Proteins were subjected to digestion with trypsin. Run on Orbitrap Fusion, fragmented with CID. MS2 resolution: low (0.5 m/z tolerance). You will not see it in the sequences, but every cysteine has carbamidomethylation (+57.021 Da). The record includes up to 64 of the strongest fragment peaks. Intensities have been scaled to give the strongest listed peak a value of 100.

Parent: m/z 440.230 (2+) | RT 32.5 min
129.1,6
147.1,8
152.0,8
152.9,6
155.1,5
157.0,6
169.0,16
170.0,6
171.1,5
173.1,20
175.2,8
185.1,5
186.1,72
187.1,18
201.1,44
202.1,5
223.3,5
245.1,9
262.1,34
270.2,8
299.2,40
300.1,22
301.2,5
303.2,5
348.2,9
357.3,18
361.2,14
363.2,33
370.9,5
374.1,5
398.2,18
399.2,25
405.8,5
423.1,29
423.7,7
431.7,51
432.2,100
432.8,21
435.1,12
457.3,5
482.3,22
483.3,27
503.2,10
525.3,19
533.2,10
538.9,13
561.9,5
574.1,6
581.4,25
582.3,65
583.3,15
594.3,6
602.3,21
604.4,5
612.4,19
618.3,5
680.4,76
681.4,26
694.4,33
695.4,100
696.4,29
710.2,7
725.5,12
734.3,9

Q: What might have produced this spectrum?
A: GQLVGYDK (prob. 98%)

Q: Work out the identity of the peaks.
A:
- 129.1: y1-H2O
- 147.1: y1
- 169.0: b2-NH3
- 186.1: b2
- 245.1: y2-NH3
- 262.1: y2
- 299.2: b3
- 398.2: b4
- 431.7: prec-H2O^2
- 482.3: y4
- 581.4: y5
- 618.3: b6
- 694.4: y6

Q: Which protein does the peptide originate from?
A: Protein kinase domain-containing protein (AB1Y20_010448, A0AB34INQ3), residues 270 to 277.